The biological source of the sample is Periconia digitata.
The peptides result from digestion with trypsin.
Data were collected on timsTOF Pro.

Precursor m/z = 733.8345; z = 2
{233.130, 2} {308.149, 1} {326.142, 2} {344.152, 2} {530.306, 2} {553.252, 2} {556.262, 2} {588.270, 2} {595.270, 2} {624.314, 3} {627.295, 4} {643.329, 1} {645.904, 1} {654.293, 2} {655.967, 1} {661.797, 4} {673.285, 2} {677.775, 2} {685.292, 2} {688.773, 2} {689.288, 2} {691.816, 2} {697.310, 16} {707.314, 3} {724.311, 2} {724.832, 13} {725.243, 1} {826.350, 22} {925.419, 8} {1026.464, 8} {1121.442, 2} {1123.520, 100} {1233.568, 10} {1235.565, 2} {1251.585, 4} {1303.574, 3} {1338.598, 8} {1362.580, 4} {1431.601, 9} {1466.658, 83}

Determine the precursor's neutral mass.
The neutral mass is 1465.654 Da, from (m/z − 1.00728) × 2.

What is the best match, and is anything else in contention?
GASQPTVEEEYTR, 99%

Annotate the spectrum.
y9: 1123.52
parent: 1466.66
y6: 826.35
y5: 697.31
parent-H2O++: 724.83
y10-H2O: 1233.57
y8: 1026.46
y11: 1338.60
y7: 925.42
y10: 1251.59
b4-H2O: 326.14
y9-H2O++: 553.25
b4: 344.15

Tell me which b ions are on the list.
b4.

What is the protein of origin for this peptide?
GAT domain-containing protein (PDIGIT_LOCUS9675, A0A9W4UKY4), residues 454 to 466.

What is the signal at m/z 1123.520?
The peak at m/z 1123.520 is y9: the last 9 residues (PTVEEEYTR), charge 1+.

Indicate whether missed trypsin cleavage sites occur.
No missed cleavages.